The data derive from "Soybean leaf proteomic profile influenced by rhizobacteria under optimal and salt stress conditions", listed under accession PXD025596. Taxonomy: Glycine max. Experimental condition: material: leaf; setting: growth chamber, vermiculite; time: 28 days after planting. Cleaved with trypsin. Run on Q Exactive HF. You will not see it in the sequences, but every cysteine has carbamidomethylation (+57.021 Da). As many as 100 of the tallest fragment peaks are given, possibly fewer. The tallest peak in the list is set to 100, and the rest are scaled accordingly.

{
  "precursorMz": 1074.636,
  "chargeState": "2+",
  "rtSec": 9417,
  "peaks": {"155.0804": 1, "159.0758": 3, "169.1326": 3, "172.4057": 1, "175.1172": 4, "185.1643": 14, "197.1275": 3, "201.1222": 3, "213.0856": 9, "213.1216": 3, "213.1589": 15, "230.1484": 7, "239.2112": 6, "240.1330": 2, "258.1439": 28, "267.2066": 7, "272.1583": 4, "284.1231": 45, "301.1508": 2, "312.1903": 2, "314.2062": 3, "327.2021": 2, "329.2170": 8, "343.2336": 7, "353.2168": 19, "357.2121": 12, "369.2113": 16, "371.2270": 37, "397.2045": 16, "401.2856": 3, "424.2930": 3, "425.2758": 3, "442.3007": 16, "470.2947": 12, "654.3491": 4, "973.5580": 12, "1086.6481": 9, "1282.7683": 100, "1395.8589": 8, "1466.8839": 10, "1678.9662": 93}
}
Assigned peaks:
175.1172 → y1 +R
401.2856 → y3 +LL
973.5580 → y9
1086.6481 → y10 +I
1282.7683 → y12 +PV
1395.8589 → y13 +I
1466.8839 → y14 +A
1678.9662 → y16 +PD
213.1589 → b2 +IV
314.2062 → b3 +T
371.2270 → b4 +G
470.2947 → b5 +V
353.2168 → b4-H2O
185.1643 → a2
343.2336 → a4
442.3007 → a5
159.0758 → internal TG
169.1326 → internal VP-CO
197.1275 → internal VP
201.1222 → internal VT
213.0856 → internal PD
240.1330 → internal VTG-H2O
258.1439 → internal VTG
284.1231 → internal PDA
357.2121 → internal VTGV
397.2045 → internal PDAI
Likeliest peptide: IVTGVPDAIPVIGSSLVELLR
Match confidence: near certain, 99%
PTMs: none
Elemental formula: C98H170N24O29
Share of listed intensity explained: 87%
Bonds covered: 11 of 20
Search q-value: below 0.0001
Precursor neutral mass: 2147.257 Da
Order not fixed by the main ion series: I1-V2, P6-D7, P10-V11, G13-E18